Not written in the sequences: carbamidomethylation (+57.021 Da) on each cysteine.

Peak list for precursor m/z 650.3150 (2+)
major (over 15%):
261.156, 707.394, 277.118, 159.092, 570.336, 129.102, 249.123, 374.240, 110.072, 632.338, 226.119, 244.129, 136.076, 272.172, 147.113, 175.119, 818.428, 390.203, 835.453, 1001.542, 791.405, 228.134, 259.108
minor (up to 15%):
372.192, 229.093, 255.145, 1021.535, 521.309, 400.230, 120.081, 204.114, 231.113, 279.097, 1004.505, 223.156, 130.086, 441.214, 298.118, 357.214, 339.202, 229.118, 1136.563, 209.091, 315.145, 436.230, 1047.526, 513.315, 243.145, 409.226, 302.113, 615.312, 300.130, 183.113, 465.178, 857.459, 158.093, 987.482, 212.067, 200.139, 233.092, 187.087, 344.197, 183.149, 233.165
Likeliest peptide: YDWQHGIQPR (prob. 99%)
Mods: none
Precursor mass error: -0.1 ppm
Backbone bonds with an ion: 9 of 9
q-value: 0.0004
Interpreted peaks:
175.119,y1
272.172,y2
400.230,y3
513.315,y4
570.336,y5
707.394,y6
835.453,y7
1021.535,y8
1136.563,y9
279.097,b2
465.178,b3
158.093,y1-NH3
255.145,y2-NH3
818.428,y7-NH3
1004.505,y8-NH3
339.202,int(IQP)
436.230,int(QHGI)
110.072,immonium H
136.076,immonium Y
159.092,immonium W

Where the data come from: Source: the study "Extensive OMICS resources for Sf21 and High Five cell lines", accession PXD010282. Organisms in this study: Spodoptera frugiperda and Trichoplusia ni. Experimental condition: strain: Sf21; material: cells; extract: tryptic peptides, high pH reversed-phase prefractionated; method: MaxQuant Andromeda peak list, HCD FTMS. The digest was prepared with trypsin. Fragment m/z values are singly charged equivalents where a charge could be assigned, and as recorded otherwise.